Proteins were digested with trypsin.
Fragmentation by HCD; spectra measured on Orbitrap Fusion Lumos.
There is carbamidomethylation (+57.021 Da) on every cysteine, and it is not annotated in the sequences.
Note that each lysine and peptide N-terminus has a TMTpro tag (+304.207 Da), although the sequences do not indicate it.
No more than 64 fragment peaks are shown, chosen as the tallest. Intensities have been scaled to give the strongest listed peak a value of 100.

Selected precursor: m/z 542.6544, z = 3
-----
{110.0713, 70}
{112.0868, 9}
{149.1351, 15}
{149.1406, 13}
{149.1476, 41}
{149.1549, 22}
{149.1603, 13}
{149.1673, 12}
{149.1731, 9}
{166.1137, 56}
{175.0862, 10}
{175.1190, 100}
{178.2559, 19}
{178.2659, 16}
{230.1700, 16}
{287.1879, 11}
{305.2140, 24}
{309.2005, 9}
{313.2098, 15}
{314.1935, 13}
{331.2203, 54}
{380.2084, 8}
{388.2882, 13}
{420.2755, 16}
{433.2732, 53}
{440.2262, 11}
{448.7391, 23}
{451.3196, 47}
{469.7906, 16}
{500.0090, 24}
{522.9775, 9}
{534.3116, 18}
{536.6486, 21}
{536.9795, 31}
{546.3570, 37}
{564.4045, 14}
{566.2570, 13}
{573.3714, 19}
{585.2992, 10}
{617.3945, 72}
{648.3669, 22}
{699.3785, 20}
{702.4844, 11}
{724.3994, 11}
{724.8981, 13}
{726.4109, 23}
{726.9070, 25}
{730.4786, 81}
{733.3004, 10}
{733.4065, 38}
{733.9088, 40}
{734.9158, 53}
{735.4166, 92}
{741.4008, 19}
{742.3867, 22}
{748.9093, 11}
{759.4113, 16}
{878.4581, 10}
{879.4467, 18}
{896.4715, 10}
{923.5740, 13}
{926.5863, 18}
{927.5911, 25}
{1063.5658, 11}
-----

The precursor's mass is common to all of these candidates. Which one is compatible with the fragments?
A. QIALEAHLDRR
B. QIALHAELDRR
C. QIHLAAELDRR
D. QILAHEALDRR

B, sequence QIALHAELDRR. Counting the matched b and y ions gives 12 for A, 15 for B, 11 for C and 13 for D.

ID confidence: confident
Assigned peaks: 110.0713 is imm H | 112.0868 is imm R-NH3 | 166.1137 is y2++ | 175.1190 is y1 | 305.2140 is cleaved tag | 313.2098 is y2-H2O | 314.1935 is y2-NH3 | 331.2203 is y2 | 380.2084 is y6++ | 433.2732 is b1 | 440.2262 is y7-NH3++ | 448.7391 is y7++ | 469.7906 is b6++ | 534.3116 is b7++ | 536.6486 is prec-H2O+++ | 536.9795 is prec-NH3+++ | 546.3570 is b2 | 617.3945 is b3 | 648.3669 is b9++ | 702.4844 is a4 | 726.4109 is b10++ | 726.9070 is b10++ M+1 | 730.4786 is b4 | 741.4008 is y6-H2O | 742.3867 is y6-NH3 | 759.4113 is y6 | 878.4581 is y7-H2O | 879.4467 is y7-NH3 | 896.4715 is y7 | 1063.5658 is y9-NH3